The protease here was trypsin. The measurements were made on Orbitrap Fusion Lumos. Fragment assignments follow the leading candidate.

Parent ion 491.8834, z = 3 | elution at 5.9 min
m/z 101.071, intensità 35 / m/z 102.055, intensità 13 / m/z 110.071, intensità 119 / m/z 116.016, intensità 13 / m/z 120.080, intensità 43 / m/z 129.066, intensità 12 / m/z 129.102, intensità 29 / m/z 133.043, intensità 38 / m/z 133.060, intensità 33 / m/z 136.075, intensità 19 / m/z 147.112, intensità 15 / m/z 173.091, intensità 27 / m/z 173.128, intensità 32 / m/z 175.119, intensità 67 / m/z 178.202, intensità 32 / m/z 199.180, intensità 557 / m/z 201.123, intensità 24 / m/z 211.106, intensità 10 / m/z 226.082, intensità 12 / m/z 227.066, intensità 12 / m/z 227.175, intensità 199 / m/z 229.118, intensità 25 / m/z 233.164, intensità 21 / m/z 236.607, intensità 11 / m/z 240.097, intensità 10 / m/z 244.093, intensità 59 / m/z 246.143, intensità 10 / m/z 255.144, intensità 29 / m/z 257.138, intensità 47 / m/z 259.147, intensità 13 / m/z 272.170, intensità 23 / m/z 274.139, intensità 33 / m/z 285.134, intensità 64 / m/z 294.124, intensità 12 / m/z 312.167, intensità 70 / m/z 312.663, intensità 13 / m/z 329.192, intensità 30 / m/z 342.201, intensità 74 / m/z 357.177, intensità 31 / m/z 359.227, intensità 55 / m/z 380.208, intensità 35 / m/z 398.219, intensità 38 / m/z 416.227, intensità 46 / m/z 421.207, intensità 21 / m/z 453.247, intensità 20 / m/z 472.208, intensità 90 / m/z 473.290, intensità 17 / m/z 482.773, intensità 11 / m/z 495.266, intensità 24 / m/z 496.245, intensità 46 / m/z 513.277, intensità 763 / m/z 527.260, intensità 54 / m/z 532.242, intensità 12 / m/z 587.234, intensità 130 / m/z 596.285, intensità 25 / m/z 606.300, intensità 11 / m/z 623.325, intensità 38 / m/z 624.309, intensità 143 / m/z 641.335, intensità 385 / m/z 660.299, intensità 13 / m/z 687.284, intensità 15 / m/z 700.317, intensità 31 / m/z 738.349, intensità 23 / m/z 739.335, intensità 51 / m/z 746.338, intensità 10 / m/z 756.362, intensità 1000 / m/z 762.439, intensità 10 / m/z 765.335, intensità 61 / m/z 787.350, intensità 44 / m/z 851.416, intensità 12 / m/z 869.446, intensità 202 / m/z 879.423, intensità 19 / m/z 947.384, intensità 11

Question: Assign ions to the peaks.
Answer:
102.055: imm. E
110.071: imm. H
120.080: imm. F
133.043: imm. C(cam)
175.119: y1+
236.607: y3++
257.138: a2+
285.134: b2+
294.124: y4++
380.208: b3-H2O+
398.219: b3+
472.208: y3+
527.260: b4+
587.234: y4+
700.317: y5+
787.350: y6+
947.384: y7+

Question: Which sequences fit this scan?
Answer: HFIEC[Carbamidomethyl]SLDC[Carbamidomethyl]HR
Confidence in the match: 99%

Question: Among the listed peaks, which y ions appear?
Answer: y1, y3, y4, y5, y6 and y7.